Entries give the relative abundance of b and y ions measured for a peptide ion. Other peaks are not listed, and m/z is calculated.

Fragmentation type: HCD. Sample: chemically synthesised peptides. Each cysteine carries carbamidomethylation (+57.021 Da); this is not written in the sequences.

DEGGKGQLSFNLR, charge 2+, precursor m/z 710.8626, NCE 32
1) 175.119 <16.2> y1+
2) 245.077 <13.8> b2+
3) 288.203 <5.6> y2+
4) 302.098 <8.0> b3+
5) 359.120 <10.1> b4+
6) 393.193 <1.0> b8++
7) 402.246 <8.4> y3+
8) 487.215 <5.8> b5+
9) 531.806 <24.6> y9++
10) 544.236 <8.6> b6+
11) 549.314 <13.6> y4+
12) 560.317 <14.4> y10++
13) 567.265 <0.6> b11++
14) 588.828 <48.6> y11++
15) 636.346 <46.2> y5+
16) 653.349 <28.1> y12++
17) 672.295 <8.0> b7+
18) 749.430 <36.4> y6+
19) 785.379 <4.6> b8+
20) 872.411 <1.6> b9+
21) 877.489 <19.0> y7+
22) 934.510 <100.0> y8+
23) 1019.479 <0.9> b10+
24) 1062.605 <5.3> y9+
25) 1119.627 <3.7> y10+
26) 1133.522 <1.0> b11+
27) 1176.648 <7.7> y11+
28) 1246.606 <0.5> b12+

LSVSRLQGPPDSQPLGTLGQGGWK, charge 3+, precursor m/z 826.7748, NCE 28
1) 147.113 <3.9> y1+
2) 201.123 <9.7> b2+
3) 300.192 <1.1> b3+
4) 333.192 <2.6> y2+
5) 387.224 <0.9> b4+
6) 390.214 <2.2> y3+
7) 421.248 <2.4> b8++
8) 447.235 <10.1> y4+
9) 469.775 <6.0> b9++
10) 508.780 <0.9> y10++
11) 518.301 <3.0> b10++
12) 543.325 <10.8> b5+
13) 557.306 <81.8> y11++
14) 575.294 <4.0> y5+
15) 575.814 <8.9> b11++
16) 619.330 <14.3> b12++
17) 621.336 <1.0> y12++
18) 632.315 <32.0> y6+
19) 656.409 <12.5> b6+
20) 683.360 <21.1> b13++
21) 731.886 <6.5> b14++
22) 745.399 <14.5> y7+
23) 770.891 <1.3> y15++
24) 784.468 <56.7> b7+
25) 788.428 <3.4> b15++
26) 816.939 <1.5> b16++
27) 819.418 <20.0> y16++
28) 841.489 <37.5> b8+
29) 846.447 <12.7> y8+
30) 847.928 <8.8> y17++
31) 867.463 <2.0> b17++
32) 903.468 <59.4> y9+
33) 938.542 <3.9> b9+
34) 968.500 <2.3> y19++
35) 1016.545 <16.1> b20++
36) 1016.552 <16.1> y10+
37) 1090.066 <4.3> y21++
38) 1113.605 <100.0> y11+
39) 1139.601 <3.7> y22++
40) 1150.621 <10.5> b11+
41) 1166.606 <1.3> b23++
42) 1183.117 <2.5> y23++
43) 1237.654 <9.1> b12+
44) 1241.664 <1.7> y12+
45) 1328.696 <3.1> y13+
46) 1365.712 <37.9> b13+
47) 1540.775 <3.5> y15+

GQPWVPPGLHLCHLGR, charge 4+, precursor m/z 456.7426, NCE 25
1) 186.087 <19.5> b2+
2) 232.140 <1.6> y2+
3) 298.157 <1.5> y7+++
4) 345.224 <1.3> y3+
5) 378.203 <1.3> y6++
6) 387.210 <1.2> y10+++
7) 419.561 <35.2> y11+++
8) 446.732 <5.4> y7++
9) 452.584 <4.1> y12+++
10) 482.283 <2.5> y4+
11) 503.274 <3.8> y8++
12) 531.785 <5.1> y9++
13) 546.961 <28.0> y14+++
14) 568.288 <0.9> b5+
15) 580.311 <22.1> y10++
16) 628.838 <100.0> y11++
17) 642.314 <3.1> y5+
18) 678.372 <19.0> y12++
19) 755.398 <2.4> y6+
20) 771.412 <2.9> y13++
21) 892.457 <1.4> y7+
22) 1159.615 <2.7> y10+

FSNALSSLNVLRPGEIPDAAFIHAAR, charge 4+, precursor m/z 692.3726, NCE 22
1) 235.108 <12.0> b2+
2) 349.151 <7.7> b3+
3) 420.188 <25.1> b4+
4) 428.743 <5.1> y8++
5) 454.252 <3.9> y4+
6) 533.272 <17.5> b5+
7) 534.783 <12.6> y10++
8) 540.958 <11.8> y15+++
9) 567.336 <3.4> y5+
10) 578.653 <5.1> y16+++
11) 591.325 <2.3> y11++
12) 611.676 <2.2> y17+++
13) 620.304 <4.3> b6+
14) 649.690 <9.4> y18+++
15) 651.862 <14.2> b12++
16) 655.846 <3.2> y12++
17) 684.357 <6.1> y13++
18) 687.385 <15.0> y19+++
19) 700.388 <3.1> b13++
20) 714.405 <3.2> y6+
21) 716.396 <20.6> y20+++
22) 732.883 <27.1> y14++
23) 745.406 <100.0> y21+++
24) 783.101 <59.9> y22+++
25) 806.780 <15.2> y23+++
26) 810.934 <2.7> y15++
27) 844.794 <16.5> y24+++
28) 867.476 <4.1> y16++
29) 1068.558 <6.2> y10+

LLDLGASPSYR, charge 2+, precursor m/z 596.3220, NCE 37
1) 175.119 <11.1> y1+
2) 227.175 <26.0> b2+
3) 305.153 <0.4> y5++
4) 338.182 <2.2> y2+
5) 342.202 <48.8> b3+
6) 425.214 <1.7> y3+
7) 522.267 <21.5> y4+
8) 583.345 <0.4> b6+
9) 609.299 <24.2> y5+
10) 680.336 <19.5> y6+
11) 737.358 <100.0> y7+
12) 850.442 <45.7> y8+
13) 965.469 <75.3> y9+
14) 1078.553 <7.6> y10+

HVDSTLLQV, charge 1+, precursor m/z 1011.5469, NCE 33
1) 237.135 <100.0> b2+
2) 352.162 <63.2> b3+
3) 540.241 <46.9> b5+
4) 653.325 <88.6> b6+
5) 766.409 <76.4> b7+
6) 894.468 <44.1> b8+

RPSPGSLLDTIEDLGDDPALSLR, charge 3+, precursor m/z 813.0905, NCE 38
1) 175.119 <30.7> y1+
2) 288.203 <8.5> y2+
3) 375.235 <10.0> y3+
4) 512.775 <11.3> b10++
5) 656.409 <100.0> y6+
6) 695.383 <16.7> b7+
7) 771.436 <13.2> y7+
8) 808.468 <9.9> b8+
9) 886.463 <6.0> y8+
10) 923.495 <30.4> b9+
11) 943.484 <36.8> y9+
12) 1024.542 <20.3> b10+
13) 1056.568 <10.9> y10+
14) 1171.595 <13.9> y11+
15) 1381.696 <15.1> b13+

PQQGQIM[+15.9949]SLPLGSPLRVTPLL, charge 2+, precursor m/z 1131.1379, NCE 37
1) 226.119 <47.7> b2+
2) 342.239 <5.0> y3+
3) 354.177 <29.1> b3+
4) 411.199 <12.0> b4+
5) 443.286 <2.3> y4+
6) 539.257 <23.2> b5+
7) 652.341 <11.0> b6+
8) 698.456 <2.3> y6+
9) 886.409 <1.4> b8+
10) 908.593 <16.7> y8+
11) 995.625 <5.7> y9+
12) 1052.646 <18.5> y10+
13) 1165.730 <3.9> y11+
14) 1262.783 <100.0> y12+
15) 1375.867 <12.6> y13+
16) 1462.899 <13.1> y14+

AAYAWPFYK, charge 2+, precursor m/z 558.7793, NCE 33
1) 143.081 <13.5> b2+
2) 147.113 <7.2> y1+
3) 277.652 <0.3> y4++
4) 306.145 <24.7> b3+
5) 310.176 <23.6> y2+
6) 370.692 <2.1> y5++
7) 377.182 <5.8> b4+
8) 457.245 <10.0> y3+
9) 487.742 <1.2> y7++
10) 554.297 <100.0> y4+
11) 563.261 <1.3> b5+
12) 740.377 <42.4> y5+
13) 811.414 <31.9> y6+
14) 974.477 <15.7> y7+
15) 1045.514 <2.1> y8+